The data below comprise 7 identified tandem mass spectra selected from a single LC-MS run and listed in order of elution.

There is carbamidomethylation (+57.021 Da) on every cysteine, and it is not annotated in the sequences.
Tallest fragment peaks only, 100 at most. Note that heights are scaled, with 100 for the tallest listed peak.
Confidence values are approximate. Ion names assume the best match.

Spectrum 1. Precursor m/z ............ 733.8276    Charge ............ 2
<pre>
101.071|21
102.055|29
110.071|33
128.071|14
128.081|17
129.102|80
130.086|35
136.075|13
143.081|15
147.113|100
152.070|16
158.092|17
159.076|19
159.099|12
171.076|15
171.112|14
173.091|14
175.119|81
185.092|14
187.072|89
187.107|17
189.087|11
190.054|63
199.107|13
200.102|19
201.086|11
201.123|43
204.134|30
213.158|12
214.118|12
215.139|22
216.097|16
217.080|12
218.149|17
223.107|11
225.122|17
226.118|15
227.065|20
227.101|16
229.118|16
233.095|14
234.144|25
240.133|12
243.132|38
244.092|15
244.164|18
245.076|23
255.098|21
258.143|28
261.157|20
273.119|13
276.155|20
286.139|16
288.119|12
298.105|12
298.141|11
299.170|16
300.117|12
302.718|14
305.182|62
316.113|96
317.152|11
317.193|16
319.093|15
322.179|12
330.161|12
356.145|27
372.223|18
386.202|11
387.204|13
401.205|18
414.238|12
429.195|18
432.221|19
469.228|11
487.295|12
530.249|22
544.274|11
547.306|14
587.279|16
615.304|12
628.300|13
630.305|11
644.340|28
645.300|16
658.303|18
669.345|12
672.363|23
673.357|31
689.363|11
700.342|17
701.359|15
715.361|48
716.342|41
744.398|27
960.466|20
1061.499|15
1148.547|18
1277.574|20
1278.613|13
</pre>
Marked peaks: 147.113 [y1 +K]; 487.295 [y4 +SPR]; 673.357 [y6 +GE]; 744.398 [y7 +A]; 960.466 [y9 +SE]; 1148.547 [y11 +ST]; 1277.574 [y12 +E]; 190.054 [b1 +(ac)-M(ox)]; 319.093 [b2 +E]; 129.102 [y1-H2O]; 130.086 [y1-NH3]; 255.098 [b2-CH4SO]; 102.055 [imm(E)]
Top candidate: (ac)-M(ox)ESTSEAGESPRK, 0.99
Bonds covered: 7 of 12 | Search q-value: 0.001 | Protein: GTF3C1 extended winged-helix domain-containing protein (tftc-1, U4PBT1) | Protein's organism: Caenorhabditis elegans | Residues whose order the peaks leave open: S3-T4, S5-E6, G8-E9, S10-R12

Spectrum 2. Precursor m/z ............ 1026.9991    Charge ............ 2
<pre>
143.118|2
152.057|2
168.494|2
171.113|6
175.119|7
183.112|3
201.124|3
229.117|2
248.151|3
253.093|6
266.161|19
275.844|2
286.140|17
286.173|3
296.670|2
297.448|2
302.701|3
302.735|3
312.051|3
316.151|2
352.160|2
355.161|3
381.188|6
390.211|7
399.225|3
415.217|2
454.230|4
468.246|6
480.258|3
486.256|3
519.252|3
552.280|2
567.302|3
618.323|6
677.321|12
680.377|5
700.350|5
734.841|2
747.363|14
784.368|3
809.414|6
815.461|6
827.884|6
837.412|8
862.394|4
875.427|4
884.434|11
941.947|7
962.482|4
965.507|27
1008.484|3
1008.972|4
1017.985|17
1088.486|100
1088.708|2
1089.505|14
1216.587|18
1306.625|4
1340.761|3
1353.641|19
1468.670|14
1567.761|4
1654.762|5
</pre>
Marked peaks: 175.119 [y1 +R]; 390.211 [y3 +TN]; 519.252 [y4 +E]; 618.323 [y5 +V]; 747.363 [y6 +E]; 862.394 [y7 +D]; 1088.486 [y9 +PE]; 1216.587 [y10 +K]; 1353.641 [y11 +H]; 677.321 [y11++]; 1468.670 [y12 +D]; 734.841 [y12++]; 1567.761 [y13 +V]; 784.368 [y13++]; 1654.762 [y14 +S]; 827.884 [y14++]; 884.434 [y15++ +L]; 941.947 [y16++ +D]; 171.113 [b2 +AV]; 286.140 [b3 +D]; 399.225 [b4 +L]; 486.256 [b5 +S]; 700.350 [b7 +VD]; 837.412 [b8 +H]; 965.507 [b9 +K]; 1306.625 [b12 +PED]; 875.427 [y15-H2O++]; 468.246 [b5-H2O]; 143.118 [a2]; 809.414 [a8]; 1017.985 [p-H2O++]; 183.112 [int(LS-H2O)]; 201.124 [int(LS)]; 229.117 [int(DL)]; 253.093 [int(DH)]; 266.161 [int(HK)]; 316.151 [int(DLS)]; 352.160 [int(VDH)]; 381.188 [int(DHK)]; 415.217 [int(VDLS)]; 480.258 [int(VDHK)]
Top candidate: AVDLSVDHKPEDEVETNR, 0.99
Bonds covered: 14 of 17 | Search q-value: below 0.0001 | Protein: Protein phosphatase ppm-1.G (ppm-1.G, P49595) | Protein's organism: Caenorhabditis elegans | Residues whose order the peaks leave open: A1-V2, P10-E11, T16-N17

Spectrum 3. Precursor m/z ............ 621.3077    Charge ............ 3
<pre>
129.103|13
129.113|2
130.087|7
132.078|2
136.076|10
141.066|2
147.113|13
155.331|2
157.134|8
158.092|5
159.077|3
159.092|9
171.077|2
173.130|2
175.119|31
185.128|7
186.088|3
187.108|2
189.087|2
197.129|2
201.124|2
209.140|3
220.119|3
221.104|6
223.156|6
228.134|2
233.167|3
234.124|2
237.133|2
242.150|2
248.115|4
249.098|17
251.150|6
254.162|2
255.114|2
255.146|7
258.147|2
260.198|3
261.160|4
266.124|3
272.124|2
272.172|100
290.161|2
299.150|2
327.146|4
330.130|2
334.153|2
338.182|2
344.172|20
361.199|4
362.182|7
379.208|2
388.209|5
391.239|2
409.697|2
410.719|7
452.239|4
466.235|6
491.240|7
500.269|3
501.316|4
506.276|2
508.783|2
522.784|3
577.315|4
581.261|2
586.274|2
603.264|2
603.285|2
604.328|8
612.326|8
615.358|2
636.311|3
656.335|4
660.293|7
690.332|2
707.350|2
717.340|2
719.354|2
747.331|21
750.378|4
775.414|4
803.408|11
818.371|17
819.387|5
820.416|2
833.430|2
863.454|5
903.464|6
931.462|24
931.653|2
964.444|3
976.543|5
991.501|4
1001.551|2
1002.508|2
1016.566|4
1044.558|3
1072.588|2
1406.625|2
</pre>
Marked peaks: 175.119 [y1 +R]; 272.172 [y2 +P]; 603.264 [y5 +SED]; 660.293 [y6 +G]; 747.331 [y7 +S]; 818.371 [y8 +A]; 185.128 [b2 +IA]; 656.335 [b6]; 803.408 [b7 +F]; 931.462 [b8 +Q]; 466.235 [b8++]; 1044.558 [b9 +L]; 522.784 [b9++]; 158.092 [y1-NH3]; 254.162 [y2-H2O]; 255.146 [y2-NH3]; 157.134 [a2]; 775.414 [a7]; 903.464 [a8]; 141.066 [int(AS-H2O)]; 159.077 [int(AS)]; 242.150 [int(QL)]; 129.113 [imm(R)]
Top candidate: IAEREGFQLASGSEDPR, 0.99
Bonds covered: 10 of 16 | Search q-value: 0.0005 | Protein: RRM domain-containing protein (tiar-2, Q9U2F5) | Protein's organism: Caenorhabditis elegans | Residues whose order the peaks leave open: I1-A2, E3-G6, S13-D15

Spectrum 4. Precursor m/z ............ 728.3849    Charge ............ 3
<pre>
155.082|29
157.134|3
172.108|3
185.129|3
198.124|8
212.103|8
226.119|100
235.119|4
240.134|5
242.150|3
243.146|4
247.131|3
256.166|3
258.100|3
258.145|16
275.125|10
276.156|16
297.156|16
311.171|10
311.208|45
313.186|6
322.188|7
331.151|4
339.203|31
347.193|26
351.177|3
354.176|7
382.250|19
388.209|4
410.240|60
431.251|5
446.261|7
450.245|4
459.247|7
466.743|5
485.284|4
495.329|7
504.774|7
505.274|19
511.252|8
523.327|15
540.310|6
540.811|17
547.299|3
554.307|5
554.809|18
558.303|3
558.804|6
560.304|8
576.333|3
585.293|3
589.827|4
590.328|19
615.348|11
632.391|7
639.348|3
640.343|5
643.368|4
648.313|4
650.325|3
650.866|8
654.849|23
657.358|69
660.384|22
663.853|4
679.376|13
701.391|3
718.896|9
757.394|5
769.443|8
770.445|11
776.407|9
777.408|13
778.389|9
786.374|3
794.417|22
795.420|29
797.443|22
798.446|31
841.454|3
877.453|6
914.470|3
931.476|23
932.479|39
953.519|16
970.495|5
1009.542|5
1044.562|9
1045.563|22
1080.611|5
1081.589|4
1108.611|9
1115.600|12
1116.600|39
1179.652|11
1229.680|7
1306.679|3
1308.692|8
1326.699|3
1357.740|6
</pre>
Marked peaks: 485.284 [y5]; 243.146 [y5++]; 757.394 [y8 +NSA]; 953.519 [y10 +PV]; 1081.589 [y11 +Q]; 1306.679 [y13 +PQ]; 351.177 [b3 +HNV]; 450.245 [b4 +V]; 650.325 [b6 +AE]; 778.389 [b7 +Q]; 877.453 [b8 +V]
Top candidate: HNVVAEQVPQQPVNSAPGGVR, 0.90
Bonds covered: 9 of 20 | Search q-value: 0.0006 | Protein: SH3 domain-containing protein (CELE_F49E2.2, A6ZJ46) | Protein's organism: Caenorhabditis elegans | Residues whose order the peaks leave open: H1-V3, A5-E6, P9-Q10, P12-V13, N14-A16, P17-R21

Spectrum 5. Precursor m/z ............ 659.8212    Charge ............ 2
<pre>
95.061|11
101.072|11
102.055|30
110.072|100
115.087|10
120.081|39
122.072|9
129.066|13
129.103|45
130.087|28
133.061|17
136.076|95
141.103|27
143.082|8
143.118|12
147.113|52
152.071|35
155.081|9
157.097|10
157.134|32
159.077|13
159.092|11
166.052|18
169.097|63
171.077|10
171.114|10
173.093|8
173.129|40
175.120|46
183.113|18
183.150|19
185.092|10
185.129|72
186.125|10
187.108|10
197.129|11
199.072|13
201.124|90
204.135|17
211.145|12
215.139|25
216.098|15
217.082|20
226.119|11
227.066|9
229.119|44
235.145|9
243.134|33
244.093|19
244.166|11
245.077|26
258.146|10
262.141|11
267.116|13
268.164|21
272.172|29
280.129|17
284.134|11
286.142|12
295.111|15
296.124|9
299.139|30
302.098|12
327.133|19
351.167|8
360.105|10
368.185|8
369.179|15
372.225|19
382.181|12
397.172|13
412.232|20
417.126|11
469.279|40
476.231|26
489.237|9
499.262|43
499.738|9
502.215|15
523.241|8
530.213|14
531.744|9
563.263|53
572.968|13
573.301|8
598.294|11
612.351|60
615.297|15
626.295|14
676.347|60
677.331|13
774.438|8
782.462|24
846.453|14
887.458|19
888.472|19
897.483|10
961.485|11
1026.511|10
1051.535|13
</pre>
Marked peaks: 175.120 [y1 +R]; 476.231 [y4 +PGM(ox)]; 563.263 [y5 +S]; 676.347 [y6 +I]; 846.453 [y8 +GI]; 961.485 [y9 +D]; 229.119 [b2 +LD]; 530.213 [b5 +EDG]; 412.232 [y4-CH4SO]; 499.262 [y5-CH4SO]; 612.351 [y6-CH4SO]; 897.483 [y9-CH4SO]; 201.124 [a2]; 502.215 [a5]; 102.055 [imm(E)]
Top candidate: LDEDGIISPGM(ox)R, 0.99
Bonds covered: 8 of 11 | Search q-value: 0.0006 | Protein: DNA-directed RNA polymerase II subunit RPB2 (rpb-2, Q10578) | Protein's organism: Caenorhabditis elegans | Residues whose order the peaks leave open: L1-D2, P9-M11

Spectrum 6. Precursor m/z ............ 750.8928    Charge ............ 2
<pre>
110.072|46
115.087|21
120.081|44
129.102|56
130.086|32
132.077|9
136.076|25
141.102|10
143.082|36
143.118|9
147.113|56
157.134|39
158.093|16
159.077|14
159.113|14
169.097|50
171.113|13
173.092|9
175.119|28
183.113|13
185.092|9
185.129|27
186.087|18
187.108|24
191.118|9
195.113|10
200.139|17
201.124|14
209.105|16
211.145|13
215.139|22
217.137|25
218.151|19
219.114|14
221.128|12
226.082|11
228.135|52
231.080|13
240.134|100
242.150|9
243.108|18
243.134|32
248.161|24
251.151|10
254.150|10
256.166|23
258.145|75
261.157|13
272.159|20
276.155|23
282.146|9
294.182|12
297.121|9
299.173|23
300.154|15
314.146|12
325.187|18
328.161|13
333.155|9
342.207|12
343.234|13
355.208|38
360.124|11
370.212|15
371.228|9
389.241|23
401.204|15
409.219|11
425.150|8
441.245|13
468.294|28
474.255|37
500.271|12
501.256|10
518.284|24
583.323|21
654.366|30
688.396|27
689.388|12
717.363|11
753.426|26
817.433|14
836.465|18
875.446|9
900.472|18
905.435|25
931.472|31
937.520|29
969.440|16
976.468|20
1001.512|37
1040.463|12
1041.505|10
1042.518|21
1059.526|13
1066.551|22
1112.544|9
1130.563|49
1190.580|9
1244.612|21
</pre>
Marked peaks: 147.113 [y1 +K]; 218.151 [y2 +A]; 355.208 [y3 +H]; 468.294 [y4 +L]; 583.323 [y5 +D]; 654.366 [y6 +A]; 753.426 [y7 +V]; 900.472 [y8 +M(ox)]; 1001.512 [y9 +T]; 501.256 [y9++]; 1130.563 [y10 +E]; 187.108 [b2 +VS]; 258.145 [b3 +A]; 371.228 [b4 +L]; 500.271 [b5 +E]; 129.102 [y1-H2O]; 130.086 [y1-NH3]; 200.139 [y2-H2O]; 201.124 [y2-NH3]; 836.465 [y8-CH4SO]; 1066.551 [y10-CH4SO]; 1112.544 [y10-H2O]; 169.097 [b2-H2O]; 240.134 [b3-H2O]; 159.113 [a2]; 343.234 [a4]; 254.150 [int(SAL-H2O)]; 272.159 [int(SAL)]; 300.154 [int(ADL)]; 401.204 [int(SALE)]; 110.072 [imm(H)]
Top candidate: VSALETM(ox)VADLHAK, 0.99
Bonds covered: 12 of 13 | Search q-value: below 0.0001 | Protein: ZZ-type domain-containing protein (sqst-1, Q22436) | Protein's organism: Caenorhabditis elegans | Residues whose order the peaks leave open: V1-S2

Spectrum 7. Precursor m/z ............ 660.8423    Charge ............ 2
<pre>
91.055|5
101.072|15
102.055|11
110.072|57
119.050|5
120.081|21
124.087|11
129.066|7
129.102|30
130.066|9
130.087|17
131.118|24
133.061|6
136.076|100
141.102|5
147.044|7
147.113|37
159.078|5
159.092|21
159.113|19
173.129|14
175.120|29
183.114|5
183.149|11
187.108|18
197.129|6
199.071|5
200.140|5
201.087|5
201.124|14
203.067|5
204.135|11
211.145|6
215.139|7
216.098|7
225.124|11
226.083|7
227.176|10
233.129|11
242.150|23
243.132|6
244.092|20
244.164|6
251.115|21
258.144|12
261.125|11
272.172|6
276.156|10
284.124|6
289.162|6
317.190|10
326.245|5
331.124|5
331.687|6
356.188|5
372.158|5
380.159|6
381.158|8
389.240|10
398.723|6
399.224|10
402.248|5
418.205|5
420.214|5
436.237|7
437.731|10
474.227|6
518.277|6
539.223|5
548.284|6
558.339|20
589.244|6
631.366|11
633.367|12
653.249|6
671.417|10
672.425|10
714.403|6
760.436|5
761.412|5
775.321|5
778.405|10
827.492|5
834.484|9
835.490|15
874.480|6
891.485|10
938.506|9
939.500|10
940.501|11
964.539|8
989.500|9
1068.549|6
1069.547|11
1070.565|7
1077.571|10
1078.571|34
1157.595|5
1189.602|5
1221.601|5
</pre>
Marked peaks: 147.113 [y1 +K]; 276.156 [y2 +E]; 389.240 [y3 +L]; 518.277 [y4 +E]; 631.366 [y5 +L]; 778.405 [y6 +M(ox)]; 891.485 [y7 +L]; 1221.601 [y10 +SDQ]; 187.108 [b2 +VS]; 129.102 [y1-H2O]; 130.087 [y1-NH3]; 258.144 [y2-H2O]; 714.403 [y6-CH4SO]; 827.492 [y7-CH4SO]; 437.731 [y7-NH3++]; 284.124 [b3-H2O]; 159.113 [a2]; 101.072 [imm(Q)]; 102.055 [imm(E)]
Top candidate: VSDQLM(ox)LELEK, 0.99
Bonds covered: 9 of 10 | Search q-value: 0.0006 | Protein: Laminin-like protein lam-2 (lam-2, Q18823) | Protein's organism: Caenorhabditis elegans | Residues whose order the peaks leave open: D3-Q4
Likely co-fragmented peptide: LQNEYIGVLNR/2 at m/z 659.86, with 175.120 [y1]; 242.150 [b2]; 289.162 [y2]; 402.248 [y3]; 558.339 [y5]; 671.417 [y6]; 834.484 [y7]; 1077.571 [y9]

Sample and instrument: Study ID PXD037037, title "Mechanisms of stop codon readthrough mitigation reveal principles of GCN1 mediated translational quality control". Species in the dataset: Caenorhabditis elegans and Homo sapiens. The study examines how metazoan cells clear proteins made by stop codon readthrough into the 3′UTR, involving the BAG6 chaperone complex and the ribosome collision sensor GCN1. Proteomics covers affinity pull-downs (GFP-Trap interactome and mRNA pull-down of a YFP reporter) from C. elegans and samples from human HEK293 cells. Worm lysates were used for GFP-Trap or UV-crosslinked biotinylated-probe mRNA pull-down. Bound proteins were digested on-bead with the iST kit (trypsin) and measured label-free on a Q Exactive HF. The peptides come from proteins digested with trypsin. The instrument was Q Exactive HF, and the fragmentation method was HCD.